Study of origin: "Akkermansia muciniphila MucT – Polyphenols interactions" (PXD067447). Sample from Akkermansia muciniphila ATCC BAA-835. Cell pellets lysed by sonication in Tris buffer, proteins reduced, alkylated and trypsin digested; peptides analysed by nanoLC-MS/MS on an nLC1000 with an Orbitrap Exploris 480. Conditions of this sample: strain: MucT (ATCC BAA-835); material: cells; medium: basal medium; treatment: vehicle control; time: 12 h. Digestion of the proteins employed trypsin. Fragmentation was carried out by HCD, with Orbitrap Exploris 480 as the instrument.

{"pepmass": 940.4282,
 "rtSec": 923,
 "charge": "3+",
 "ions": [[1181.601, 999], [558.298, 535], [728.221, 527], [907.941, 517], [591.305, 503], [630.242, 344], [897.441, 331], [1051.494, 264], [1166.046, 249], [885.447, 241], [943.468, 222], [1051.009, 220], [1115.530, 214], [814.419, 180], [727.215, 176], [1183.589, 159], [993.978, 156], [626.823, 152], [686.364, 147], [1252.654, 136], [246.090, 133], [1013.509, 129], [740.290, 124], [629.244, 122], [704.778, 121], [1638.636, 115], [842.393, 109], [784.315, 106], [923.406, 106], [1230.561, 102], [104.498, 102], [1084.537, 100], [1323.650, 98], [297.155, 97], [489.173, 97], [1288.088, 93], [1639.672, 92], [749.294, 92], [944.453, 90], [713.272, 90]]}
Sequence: MNNETENTAPATEAAAPAQAQQPATGGR plus a sodium ion in place of a proton (+21.982 Da), site not determined - probable
Interpreted peaks:
mz,ion
246.090,b(2)
297.155,int. PAQ
489.173,b(4)
558.298,y(6)
591.305,y(12)++
626.823,y(13)++
686.364,y(7)
814.419,y(8)
885.447,y(9)
907.941,y(19)++
943.468,y(20)++
993.978,y(21)++
1013.509,y(10)
1051.009,y(22)++
1084.537,y(11)
1115.530,y(23)++
1166.046,y(24)++
1181.601,y(12)
1230.561,y(25)++
1252.654,y(13)
1638.636,b(16)